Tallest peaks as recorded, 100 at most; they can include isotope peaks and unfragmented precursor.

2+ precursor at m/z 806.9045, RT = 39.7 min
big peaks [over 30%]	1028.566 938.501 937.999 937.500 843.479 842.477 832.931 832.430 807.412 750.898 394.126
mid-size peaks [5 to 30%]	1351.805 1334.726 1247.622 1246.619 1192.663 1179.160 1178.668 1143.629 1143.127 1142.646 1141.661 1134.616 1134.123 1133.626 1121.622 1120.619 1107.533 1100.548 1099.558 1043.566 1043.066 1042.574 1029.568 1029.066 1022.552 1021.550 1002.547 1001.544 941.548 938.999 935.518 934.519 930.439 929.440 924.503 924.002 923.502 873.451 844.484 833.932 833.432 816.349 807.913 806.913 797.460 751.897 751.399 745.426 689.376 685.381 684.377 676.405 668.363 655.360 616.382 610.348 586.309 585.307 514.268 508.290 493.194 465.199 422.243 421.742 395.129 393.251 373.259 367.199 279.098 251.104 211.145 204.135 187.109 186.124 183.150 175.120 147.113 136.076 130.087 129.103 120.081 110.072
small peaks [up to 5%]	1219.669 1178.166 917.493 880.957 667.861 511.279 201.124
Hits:
  DYDVVSHLVAFYGK (prob. 0.99)
Calculated monoisotopic mass: 1611.7933 Da
Mass error: +0.7 ppm
Matched intensity: 32%
Backbone bonds with an ion: 12 of 13
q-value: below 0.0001
Taxon: Nitratidesulfovibrio vulgaris
Precursor neutral mass: 1611.794 Da
Residues whose order the peaks leave open: D1-Y2
Explained peaks:
110.072: immonium H
120.081: immonium F
129.103: y1-H2O
130.087: y1-NH3
136.076: immonium Y
147.113: y1
186.124: y2-H2O
187.109: y2-NH3
204.135: y2
251.104: a2
279.098: b2
367.199: y3
394.126: b3
395.129: b3 13C
465.199: a4
493.194: b4
511.279: y9(2+)
514.268: y4
585.307: y5
586.309: y5 13C
610.348: y11(2+)
667.861: y12(2+)
668.363: y12(2+) 13C
684.377: y6
685.381: y6 13C
797.460: y7
806.913: precursor(2+)
816.349: b7
917.493: y8-NH3
929.440: b8
930.439: b8 13C
934.519: y8
935.518: y8 13C
1021.550: y9
1022.552: y9 13C
1099.558: b10
1120.619: y10
1121.622: y10 13C
1246.619: b11
1247.622: b11 13C
1334.726: y12
Likely also present: RLPFTTVADLRDDYPLPLLSVPEKDVVR (4+, m/z 806.95): y1 175.120, y3 373.259, y5 616.382, y6 745.426, y7 842.477, y8 941.548, b9 1001.544, y10 1141.661, y12 1351.805

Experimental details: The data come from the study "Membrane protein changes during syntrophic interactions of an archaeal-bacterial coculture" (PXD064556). Species listed for the study: Nitratidesulfovibrio vulgaris str. Hildenborough and Methanococcus maripaludis S2. Protein cleavage by trypsin. Recorded with HCD fragmentation (instrument: Orbitrap Exploris 480).